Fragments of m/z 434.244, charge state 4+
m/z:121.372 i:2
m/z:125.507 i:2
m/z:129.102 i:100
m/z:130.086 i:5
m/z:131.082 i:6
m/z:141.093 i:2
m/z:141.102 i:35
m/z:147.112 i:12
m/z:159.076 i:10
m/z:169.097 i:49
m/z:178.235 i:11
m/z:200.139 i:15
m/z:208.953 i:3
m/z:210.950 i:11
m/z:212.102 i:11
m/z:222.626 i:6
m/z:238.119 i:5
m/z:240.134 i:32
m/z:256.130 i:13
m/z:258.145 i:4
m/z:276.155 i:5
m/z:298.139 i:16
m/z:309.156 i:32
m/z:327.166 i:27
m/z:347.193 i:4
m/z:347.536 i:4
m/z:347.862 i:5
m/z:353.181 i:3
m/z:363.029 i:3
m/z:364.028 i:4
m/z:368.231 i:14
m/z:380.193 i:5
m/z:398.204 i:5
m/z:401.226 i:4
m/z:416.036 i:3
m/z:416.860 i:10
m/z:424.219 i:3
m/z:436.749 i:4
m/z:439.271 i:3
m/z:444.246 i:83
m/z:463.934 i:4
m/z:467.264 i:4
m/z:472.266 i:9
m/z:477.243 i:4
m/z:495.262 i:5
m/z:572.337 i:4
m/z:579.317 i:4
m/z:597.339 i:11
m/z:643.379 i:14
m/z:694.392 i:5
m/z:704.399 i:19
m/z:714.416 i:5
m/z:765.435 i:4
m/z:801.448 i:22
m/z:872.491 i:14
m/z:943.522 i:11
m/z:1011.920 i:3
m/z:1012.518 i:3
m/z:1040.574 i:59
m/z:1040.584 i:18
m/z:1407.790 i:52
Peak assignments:
- 147.112: y(1)
- 276.155: y(2)
- 347.193: y(3)
- 444.246: y(4)
- 222.626: y(4)++
- 572.337: y(5)
- 643.379: y(6)
- 714.416: y(7)
- 801.448: y(8)
- 401.226: y(8)++
- 872.491: y(9)
- 436.749: y(9)++
- 943.522: y(10)
- 472.266: y(10)++
- 1040.574: y(11)
- 347.536: y(11)+++
- 1407.790: y(15)
- 704.399: y(15)++
- 169.097: b(2)
- 256.130: b(3)
- 327.166: b(4)
- 424.219: b(5)
- 495.262: b(6)
- 694.392: b(8)
- 467.264: b(11)++
- 129.102: y(1)-H2O
- 130.086: y(1)-NH3
- 258.145: y(2)-H2O
- 238.119: b(3)-H2O
- 309.156: b(4)-H2O
- 477.243: b(6)-H2O
- 141.102: a(2)
- 131.082: AS-CO internal
- 159.076: AS internal
- 200.139: AK internal
- 240.134: APA internal
- 298.139: PAE internal
- 368.231: PAAK internal
- 398.204: PAASA internal
Candidate: PASAPAAKPAASAAKPAEK [high]
PTMs: none | Elemental formula: C76H128N22O24 | Calculated monoisotopic mass: 1732.9472 Da | Explained intensity: 85% | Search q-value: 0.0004

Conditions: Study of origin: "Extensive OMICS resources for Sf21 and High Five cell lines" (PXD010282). The study covers Spodoptera frugiperda and Trichoplusia ni. The enzyme used for digestion was trypsin. Fragment m/z values are singly charged equivalents where a charge could be assigned, and as recorded otherwise.